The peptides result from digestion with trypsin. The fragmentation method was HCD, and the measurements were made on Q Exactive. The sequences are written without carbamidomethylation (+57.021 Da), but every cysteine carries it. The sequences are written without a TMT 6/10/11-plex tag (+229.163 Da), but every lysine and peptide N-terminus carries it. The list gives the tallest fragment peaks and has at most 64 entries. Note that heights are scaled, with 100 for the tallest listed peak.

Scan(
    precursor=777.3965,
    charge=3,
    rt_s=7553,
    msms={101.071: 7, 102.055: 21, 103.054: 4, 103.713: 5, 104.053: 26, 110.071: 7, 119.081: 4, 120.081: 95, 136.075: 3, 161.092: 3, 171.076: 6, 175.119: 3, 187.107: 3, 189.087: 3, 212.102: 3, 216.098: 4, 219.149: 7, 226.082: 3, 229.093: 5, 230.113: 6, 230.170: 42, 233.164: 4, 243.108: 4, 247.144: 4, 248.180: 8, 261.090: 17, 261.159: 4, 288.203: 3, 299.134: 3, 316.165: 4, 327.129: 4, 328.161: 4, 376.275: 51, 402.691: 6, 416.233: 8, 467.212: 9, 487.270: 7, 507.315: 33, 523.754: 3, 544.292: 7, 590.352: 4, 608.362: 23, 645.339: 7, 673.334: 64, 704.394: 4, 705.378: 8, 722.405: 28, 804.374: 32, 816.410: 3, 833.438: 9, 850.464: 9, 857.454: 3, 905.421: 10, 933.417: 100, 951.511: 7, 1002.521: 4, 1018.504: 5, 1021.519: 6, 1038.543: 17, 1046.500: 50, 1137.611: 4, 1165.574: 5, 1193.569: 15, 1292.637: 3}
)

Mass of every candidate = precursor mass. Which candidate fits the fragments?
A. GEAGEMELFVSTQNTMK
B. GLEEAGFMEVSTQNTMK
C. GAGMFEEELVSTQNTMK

Which one? A, GEAGEMELFVSTQNTMK. Count the b and y ions that match: 17 for A, 10 for B and 10 for C.

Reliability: 99%
Annotation: 101.071 is imm. Q | 102.055 is imm. E | 104.053 is imm. M | 120.081 is imm. F | 161.092 is internal-ST-28 | 171.076 is internal-ST-18 | 187.107 is internal-VS | 189.087 is internal-ST | 212.102 is internal-TQ-18 | 216.098 is internal-NT | 219.149 is internal-FV-28 | 230.113 is internal-TQ | 230.170 is intact tag | 233.164 is internal-LF-28 | 243.108 is internal-QN | 247.144 is internal-FV | 261.090 is internal-EM | 261.159 is internal-LF | 376.275 is y(1) | 416.233 is b(2) | 487.270 is b(3) | 507.315 is y(2) | 544.292 is b(4) | 590.352 is y(3)-18 | 608.362 is y(3) | 645.339 is a(5) | 673.334 is b(5) | 704.394 is y(4)-18 | 705.378 is y(4)-17 | 722.405 is y(4) | 804.374 is b(6) | 833.438 is y(5)-17 | 850.464 is y(5) | 905.421 is a(7) | 933.417 is b(7) | 951.511 is y(6) | 1018.504 is a(8) | 1021.519 is y(7)-17 | 1038.543 is y(7) | 1046.500 is b(8) | 1137.611 is y(8) | 1165.574 is a(9) | 1193.569 is b(9) | 1292.637 is b(10)